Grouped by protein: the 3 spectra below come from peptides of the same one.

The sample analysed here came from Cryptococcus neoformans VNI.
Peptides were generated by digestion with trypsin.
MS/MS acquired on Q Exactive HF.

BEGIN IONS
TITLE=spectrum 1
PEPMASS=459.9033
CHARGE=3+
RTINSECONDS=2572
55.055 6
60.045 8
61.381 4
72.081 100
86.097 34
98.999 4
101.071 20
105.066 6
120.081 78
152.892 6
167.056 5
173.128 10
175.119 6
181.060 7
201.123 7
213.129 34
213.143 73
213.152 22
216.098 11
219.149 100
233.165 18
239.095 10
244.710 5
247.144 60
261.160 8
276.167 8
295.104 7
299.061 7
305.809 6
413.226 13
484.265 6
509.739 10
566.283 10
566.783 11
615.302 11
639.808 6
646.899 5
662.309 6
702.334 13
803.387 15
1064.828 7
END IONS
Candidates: {"VFLSQTSMAHTR": "secure, 99%"}
Peak identities: imm. S 60.045, imm. V 72.081, imm. L/I 86.097, imm. Q 101.071, imm. F 120.081, LS-28 internal 173.128, y_1 175.119, LS internal 201.123, SQ internal 216.098, a_2 219.149, FL-28 internal 233.165, b_2 247.144, FL internal 261.160, y_2 276.167, y_3 413.226, y_4 484.265, y_9^2+ 509.739, y_10^2+ 566.283, y_10^2+ 13C 566.783, y_5 615.302, y_11^2+ 639.808, y_6 702.334, y_7 803.387

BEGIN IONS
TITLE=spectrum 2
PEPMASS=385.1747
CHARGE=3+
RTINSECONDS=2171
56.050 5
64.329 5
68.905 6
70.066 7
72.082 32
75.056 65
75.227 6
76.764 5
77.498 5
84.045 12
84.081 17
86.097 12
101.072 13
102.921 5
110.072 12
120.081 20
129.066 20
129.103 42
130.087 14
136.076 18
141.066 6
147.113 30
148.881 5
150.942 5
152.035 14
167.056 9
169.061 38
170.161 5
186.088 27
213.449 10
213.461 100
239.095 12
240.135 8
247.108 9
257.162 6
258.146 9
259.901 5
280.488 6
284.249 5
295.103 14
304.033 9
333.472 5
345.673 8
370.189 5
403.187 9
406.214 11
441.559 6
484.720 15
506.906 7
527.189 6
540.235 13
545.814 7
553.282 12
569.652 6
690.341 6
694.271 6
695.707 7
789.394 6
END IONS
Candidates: {"GQYDHFMQK": "secure, 99%"}
Peak identities: imm. Q-17 84.045, imm. K-17 84.081, imm. Q 101.072, imm. H 110.072, imm. F 120.081, y_1-18 129.103, y_1-17 130.087, imm. Y 136.076, y_1 147.113, b_2-17 169.061, b_2 186.088, y_2-18 257.162, y_2-17 258.146, y_5^2+ 345.673, y_6^2+ 403.187, y_3 406.214, y_7^2+ 484.720, y_8-17^2+ 540.235, y_4 553.282, y_5 690.341

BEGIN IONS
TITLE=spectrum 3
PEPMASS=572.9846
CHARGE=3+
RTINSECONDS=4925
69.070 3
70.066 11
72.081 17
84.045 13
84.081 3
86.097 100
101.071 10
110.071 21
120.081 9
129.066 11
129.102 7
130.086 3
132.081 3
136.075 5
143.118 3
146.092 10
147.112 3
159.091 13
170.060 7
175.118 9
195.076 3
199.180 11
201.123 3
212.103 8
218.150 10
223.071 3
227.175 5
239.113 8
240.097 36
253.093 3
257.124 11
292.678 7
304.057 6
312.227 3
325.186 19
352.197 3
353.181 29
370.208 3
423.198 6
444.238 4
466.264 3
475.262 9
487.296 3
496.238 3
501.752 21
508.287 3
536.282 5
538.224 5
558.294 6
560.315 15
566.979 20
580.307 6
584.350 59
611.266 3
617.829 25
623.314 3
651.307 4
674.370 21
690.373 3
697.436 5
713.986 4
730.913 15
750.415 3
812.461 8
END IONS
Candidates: {"QQIIDGLHDIPAQIR": "secure, 99%"}
Peak identities: imm. P 70.066, imm. Q-17 84.045, imm. L/I 86.097, a_1 101.071, imm. H 110.071, y_1 175.118, II-28 internal 199.180, II internal 227.175, b_2-18 239.113, b_2-17 240.097, HD internal 253.093, b_2 257.124, y_5^2+ 292.678, b_3-18 352.197, b_3-17 353.181, b_3 370.208, DGLH internal 423.198, b_8-18^2+ 444.238, b_4-17 466.264, y_8^2+ 475.262, y_4 487.296, b_9-18^2+ 501.752, b_10-18^2+ 558.294, y_10^2+ 560.315, p-18^3+ 566.979, b_5-18 580.307, y_5 584.350, y_11^2+ 617.829, y_12^2+ 674.370, y_6 697.436, y_13^2+ 730.913, b_7-18 750.415, y_7 812.461

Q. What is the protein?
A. glutamine--fructose-6-phosphate transaminase (isomerizing) (CNAG_01164, J9VNJ0).

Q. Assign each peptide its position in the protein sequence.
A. VFLSQTSMAHTR (90-101), GQYDHFMQK (344-352), QQIIDGLHDIPAQIR (529-543).

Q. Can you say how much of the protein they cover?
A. 5%, that is 36 of 706 residues.